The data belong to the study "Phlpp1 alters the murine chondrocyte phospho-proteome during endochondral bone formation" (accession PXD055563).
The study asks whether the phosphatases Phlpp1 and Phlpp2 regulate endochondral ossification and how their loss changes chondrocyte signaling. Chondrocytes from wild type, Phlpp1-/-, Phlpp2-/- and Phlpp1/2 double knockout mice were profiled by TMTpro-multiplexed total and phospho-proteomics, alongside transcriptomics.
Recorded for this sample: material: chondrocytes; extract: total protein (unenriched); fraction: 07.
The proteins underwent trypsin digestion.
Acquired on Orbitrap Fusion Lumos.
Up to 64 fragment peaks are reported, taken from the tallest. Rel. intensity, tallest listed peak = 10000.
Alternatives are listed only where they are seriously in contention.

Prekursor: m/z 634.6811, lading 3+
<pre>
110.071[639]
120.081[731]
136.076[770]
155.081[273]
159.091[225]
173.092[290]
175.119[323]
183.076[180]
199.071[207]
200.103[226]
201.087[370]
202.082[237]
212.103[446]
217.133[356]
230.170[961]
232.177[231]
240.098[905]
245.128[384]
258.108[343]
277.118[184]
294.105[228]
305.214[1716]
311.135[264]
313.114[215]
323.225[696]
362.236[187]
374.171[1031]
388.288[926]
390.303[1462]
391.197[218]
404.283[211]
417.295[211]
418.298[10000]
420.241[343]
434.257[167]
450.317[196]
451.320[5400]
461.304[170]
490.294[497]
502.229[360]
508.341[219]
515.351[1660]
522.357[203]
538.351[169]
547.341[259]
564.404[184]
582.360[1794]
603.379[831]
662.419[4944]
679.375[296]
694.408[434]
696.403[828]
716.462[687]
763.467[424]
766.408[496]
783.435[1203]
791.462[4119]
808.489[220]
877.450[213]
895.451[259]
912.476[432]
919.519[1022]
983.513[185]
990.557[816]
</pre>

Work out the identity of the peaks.
y1 = 451.32, y2 = 582.36, y3 = 696.40, y4 = 783.44, y5 = 912.48, y6 = 983.51, b1 = 418.30, b2 = 515.35, b3 = 662.42, b4 = 791.46, b5 = 919.52, b6 = 990.56, y3-NH3 = 679.38, y4-NH3 = 766.41, y5-NH3 = 895.45, a1 = 390.30, a4 = 763.47, internal AE-CO = 173.09, internal AE-H2O = 183.08, internal QA = 200.10, internal AE = 201.09, internal SN = 202.08, internal PF-CO = 217.13, internal EQ-H2O = 240.10, internal PF = 245.13, internal EQ = 258.11, internal FE = 277.12, internal PFE = 374.17, internal PFEQ = 502.23, imm F = 120.08, cleaved tag = 305.21

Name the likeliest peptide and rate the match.
(+304.21)-LPFEQAESNMK(+304.21)
Reliability: 0.99
Runners-up: none in contention

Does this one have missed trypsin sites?
None present.

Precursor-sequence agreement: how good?
The calculated m/z comes out at 634.6811, for an error of 0.0 ppm.